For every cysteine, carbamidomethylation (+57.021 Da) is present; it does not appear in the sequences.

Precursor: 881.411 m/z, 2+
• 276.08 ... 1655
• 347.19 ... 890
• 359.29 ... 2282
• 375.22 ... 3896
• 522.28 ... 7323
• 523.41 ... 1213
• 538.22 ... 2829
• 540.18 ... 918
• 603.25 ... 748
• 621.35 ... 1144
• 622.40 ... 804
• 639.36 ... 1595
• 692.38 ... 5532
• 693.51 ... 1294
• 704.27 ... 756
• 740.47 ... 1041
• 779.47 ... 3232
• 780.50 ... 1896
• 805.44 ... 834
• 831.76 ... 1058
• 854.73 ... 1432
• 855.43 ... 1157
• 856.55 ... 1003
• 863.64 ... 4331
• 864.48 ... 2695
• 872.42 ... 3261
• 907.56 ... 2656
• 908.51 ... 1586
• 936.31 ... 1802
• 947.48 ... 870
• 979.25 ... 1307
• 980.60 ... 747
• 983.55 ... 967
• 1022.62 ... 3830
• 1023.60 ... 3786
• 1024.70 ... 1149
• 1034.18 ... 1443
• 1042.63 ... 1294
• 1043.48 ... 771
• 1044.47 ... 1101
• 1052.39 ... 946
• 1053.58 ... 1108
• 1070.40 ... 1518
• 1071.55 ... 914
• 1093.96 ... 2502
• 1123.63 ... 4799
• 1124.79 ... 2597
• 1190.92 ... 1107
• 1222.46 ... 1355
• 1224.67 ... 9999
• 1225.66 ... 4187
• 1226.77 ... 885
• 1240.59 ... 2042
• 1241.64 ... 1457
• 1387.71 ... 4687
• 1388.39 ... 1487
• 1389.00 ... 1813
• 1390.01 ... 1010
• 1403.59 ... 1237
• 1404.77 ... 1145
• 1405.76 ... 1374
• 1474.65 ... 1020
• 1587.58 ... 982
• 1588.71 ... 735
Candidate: CDVYTTDQSGLYAIR (confidence 0.99)
Modified residues: only the fixed ones
Theoretical neutral mass: 1760.8039 Da
Explained intensity: 68%
Bonds covered: 11 of 14
Measured neutral mass: 1760.807 Da
Order not fixed by the main ion series: C1-D2, G10-L11, I14-R15
Annotated peaks:
| m/z | ion |
|---|---|
| 276.08 | b2 |
| 347.19 | a3 |
| 359.29 | y3 |
| 375.22 | b3 |
| 522.28 | y4 |
| 523.41 | y4 M+1 |
| 538.22 | b4 |
| 621.35 | b5-H2O |
| 639.36 | b5 |
| 692.38 | y6 |
| 693.51 | y6 M+1 |
| 740.47 | b6 |
| 779.47 | y7 |
| 780.50 | y7 M+1 |
| 855.43 | b7 |
| 872.42 | precursor-H2O++ |
| 907.56 | y8 |
| 908.51 | y8 M+1 |
| 983.55 | b8 |
| 1022.62 | y9 |
| 1052.39 | b9-H2O |
| 1070.40 | b9 |
| 1071.55 | b9 M+1 |
| 1123.63 | y10 |
| 1124.79 | y10 M+1 |
| 1222.46 | b11-H2O |
| 1224.67 | y11 |
| 1225.66 | y11 M+1 |
| 1240.59 | b11 |
| 1241.64 | b11 M+1 |
| 1387.71 | y12 |
| 1403.59 | b12 |
| 1404.77 | b12 M+1 |
| 1474.65 | b13 |

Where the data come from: Digestion enzyme: trypsin. The instrument was LTQ Orbitrap Elite. MS2 resolution: low (0.5 m/z tolerance).